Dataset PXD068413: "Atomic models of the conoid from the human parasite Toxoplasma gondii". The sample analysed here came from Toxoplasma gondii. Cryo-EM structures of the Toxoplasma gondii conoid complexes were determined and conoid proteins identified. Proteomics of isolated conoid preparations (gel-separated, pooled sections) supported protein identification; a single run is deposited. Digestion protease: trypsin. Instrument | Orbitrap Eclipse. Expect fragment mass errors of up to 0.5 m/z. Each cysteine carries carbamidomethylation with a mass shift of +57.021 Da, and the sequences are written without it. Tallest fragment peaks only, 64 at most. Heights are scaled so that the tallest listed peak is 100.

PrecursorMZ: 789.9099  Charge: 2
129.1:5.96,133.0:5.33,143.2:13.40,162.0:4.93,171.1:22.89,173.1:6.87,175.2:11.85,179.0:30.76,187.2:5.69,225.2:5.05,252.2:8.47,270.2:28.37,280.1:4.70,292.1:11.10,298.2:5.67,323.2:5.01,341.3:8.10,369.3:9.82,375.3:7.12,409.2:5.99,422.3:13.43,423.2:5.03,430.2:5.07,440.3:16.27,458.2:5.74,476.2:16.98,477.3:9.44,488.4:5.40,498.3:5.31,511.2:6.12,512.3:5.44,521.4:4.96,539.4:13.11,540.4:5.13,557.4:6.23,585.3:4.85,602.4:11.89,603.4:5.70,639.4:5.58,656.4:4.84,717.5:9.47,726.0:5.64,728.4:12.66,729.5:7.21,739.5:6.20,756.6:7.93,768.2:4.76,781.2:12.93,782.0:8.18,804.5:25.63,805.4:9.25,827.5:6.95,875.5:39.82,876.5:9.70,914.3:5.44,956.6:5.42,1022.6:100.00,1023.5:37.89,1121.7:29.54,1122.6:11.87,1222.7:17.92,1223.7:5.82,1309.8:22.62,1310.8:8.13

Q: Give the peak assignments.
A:
mz,ion
175.2,y1
375.3,y3
602.4,y5
717.5,y6
804.5,y7
875.5,y8
1022.6,y9
1121.7,y10
1222.7,y11
1309.8,y12
171.1,b2
270.2,b3
458.2,b5
557.4,b6
252.2,b3-H2O
440.3,b5-H2O
539.4,b6-H2O
143.2,a2
781.2,parent-H2O++
603.4,y5 iso1
805.4,y7 iso1
876.5,y8 iso1
1023.5,y9 iso1
1122.6,y10 iso1
1223.7,y11 iso1
1310.8,y12 iso1

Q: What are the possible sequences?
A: AVVSTVFASDQVAER
Conf.: confident

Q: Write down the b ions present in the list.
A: b2, b3, b5 and b6.